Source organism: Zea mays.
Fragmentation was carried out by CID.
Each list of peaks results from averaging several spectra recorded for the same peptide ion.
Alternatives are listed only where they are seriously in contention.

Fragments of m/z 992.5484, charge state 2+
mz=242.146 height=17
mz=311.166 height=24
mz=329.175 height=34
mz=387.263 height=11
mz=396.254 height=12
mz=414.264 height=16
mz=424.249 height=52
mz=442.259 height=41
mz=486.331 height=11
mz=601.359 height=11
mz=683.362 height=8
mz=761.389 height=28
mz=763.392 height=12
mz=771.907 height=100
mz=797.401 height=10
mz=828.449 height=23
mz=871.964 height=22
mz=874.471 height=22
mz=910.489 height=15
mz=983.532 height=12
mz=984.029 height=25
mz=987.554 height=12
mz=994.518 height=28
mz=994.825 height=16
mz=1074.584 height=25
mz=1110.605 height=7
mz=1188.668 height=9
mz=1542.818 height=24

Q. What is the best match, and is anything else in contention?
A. LQSLPSGNLSLLC(+57.02)DVLVR
Probability correct: 0.99

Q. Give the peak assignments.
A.
387.263 y3
486.331 y4
601.359 y5
761.389 y6
874.471 y7
987.554 y8
1074.584 y9
1542.818 y14
771.907 y14^2
828.449 y15^2
871.964 y16^2
242.146 b2
329.175 b3
442.259 b4
683.362 b7
797.401 b8
910.489 b9
1110.605 b11
763.392 y14-NH3^2
311.166 b3-H2O
424.249 b4-H2O
414.264 a4
983.532 parent-H2O^2
984.029 parent-NH3^2